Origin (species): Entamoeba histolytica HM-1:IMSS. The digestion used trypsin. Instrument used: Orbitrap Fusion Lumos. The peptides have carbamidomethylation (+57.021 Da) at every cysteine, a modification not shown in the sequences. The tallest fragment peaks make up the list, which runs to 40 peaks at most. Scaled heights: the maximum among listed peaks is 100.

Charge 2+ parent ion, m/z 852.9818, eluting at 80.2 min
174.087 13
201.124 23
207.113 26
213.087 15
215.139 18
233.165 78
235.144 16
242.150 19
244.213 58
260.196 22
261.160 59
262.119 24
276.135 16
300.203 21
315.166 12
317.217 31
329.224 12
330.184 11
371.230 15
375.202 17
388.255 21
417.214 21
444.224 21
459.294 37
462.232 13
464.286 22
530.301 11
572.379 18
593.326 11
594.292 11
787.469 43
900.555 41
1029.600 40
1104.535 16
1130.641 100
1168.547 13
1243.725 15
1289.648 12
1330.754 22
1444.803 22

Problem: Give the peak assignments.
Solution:
y10: 1130.641
a2: 233.165
b2: 261.160
y7: 787.469
y8: 900.555
y9: 1029.600
y4: 459.294
internal-FN: 262.119
internal-SL: 201.124
y2: 260.196
y13: 1444.803
y12: 1330.754
b4-H2O: 444.224
y3: 388.255
internal-QL: 242.150
internal-LT: 215.139
y5: 572.379
b3: 375.202
y11: 1243.725
y3-NH3: 371.230
b4: 462.232
internal-NSL: 315.166

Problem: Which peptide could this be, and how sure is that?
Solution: LFNSLTEINTLAQLK
Conf.: almost certain, 99%
Other contenders: none found

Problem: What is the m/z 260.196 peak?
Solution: The signal at m/z 260.196 is annotated y2: the last 2 residues (LK), charge 1+.

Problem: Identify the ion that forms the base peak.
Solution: m/z 1130.641 is labelled y10, which refers to the last 10 residues (TEINTLAQLK), charge 1+.

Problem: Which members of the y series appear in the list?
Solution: y2, y3, y4, y5, y7, y8, y9, y10, y11, y12 and y13.